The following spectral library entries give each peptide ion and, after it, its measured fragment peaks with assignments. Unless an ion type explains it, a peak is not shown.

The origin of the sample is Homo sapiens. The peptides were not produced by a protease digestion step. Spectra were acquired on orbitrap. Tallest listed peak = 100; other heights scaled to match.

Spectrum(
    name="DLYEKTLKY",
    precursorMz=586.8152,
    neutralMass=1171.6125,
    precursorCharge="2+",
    mass_to_charge=[201.124, 136.076, 944.514, 86.097, 84.082, 229.119, 781.443, 182.082, 310.177, 763.432, 293.115, 652.409, 522.256, 471.331, 750.365, 240.135, 732.355, 343.234, 88.040, 265.119, 845.433, 472.275, 392.183, 242.186, 102.055, 84.045, 258.147, 524.302, 421.210, 863.459, 293.148, 926.486, 521.219, 215.140, 325.223],
    intensity=[100.0, 68.4, 28.3, 23.2, 22.2, 22.1, 21.9, 18.1, 11.9, 11.5, 10.4, 9.7, 6.5, 5.5, 5.5, 5.4, 4.9, 4.3, 4.3, 3.8, 3.8, 3.7, 3.6, 3.0, 2.8, 2.8, 2.8, 2.3, 2.2, 2.2, 2.0, 2.0, 1.6, 1.4, 1.1],
    label=["a2", "Y immonium", "y7", "L/I immonium", "K-NH3 immonium", "b2", "y6", "y1", "y2", "y6-H2O", "int(YE)", "y5", "int(YEKT)", "int(KTLK)", "b6", "int(EK-H2O)", "b6-H2O", "int(KTL)", "a1", "int(YE-CO)", "b7-H2O", "int(EKTL)", "b3", "int(LK)", "E immonium", "E-H2O immonium", "int(EK)", "y4", "int(YEK)", "b7", "y2-NH3", "y7-H2O", "b4", "int(TL)", "int(KTL-H2O)"]
)
Match confidence: almost certain

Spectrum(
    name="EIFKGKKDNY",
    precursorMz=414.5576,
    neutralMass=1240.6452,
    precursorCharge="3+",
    mass_to_charge=[136.076, 120.081, 1241.648, 182.081, 86.097, 724.363, 215.139, 500.269, 1043.561, 852.463, 928.523, 1060.583, 102.055, 707.332, 982.512, 314.220, 521.789, 225.124, 418.219, 685.401, 539.243, 88.040, 461.290, 243.134, 835.434, 429.245, 296.125, 362.686],
    intensity=[100.0, 64.6, 29.6, 21.6, 21.4, 20.4, 20.0, 15.6, 15.5, 11.7, 9.3, 8.2, 8.0, 7.0, 5.6, 4.1, 4.1, 4.0, 3.7, 3.4, 3.1, 2.4, 1.7, 1.7, 1.7, 1.5, 1.5, 1.4],
    label=["Y immonium", "F immonium", "parent", "y1", "L/I immonium", "y6", "a2", "y8++", "b9-NH3", "y7", "b8-H2O", "b9", "a1", "y6-NH3", "y8-NH3", "int(KGK)", "b9-H2O++", "b2-H2O", "y7-NH3++", "b6-H2O", "y4", "D immonium", "int(FKGK)", "b2", "y7-NH3", "int(GKKD)", "y2", "y6++"]
)
Match confidence: almost certain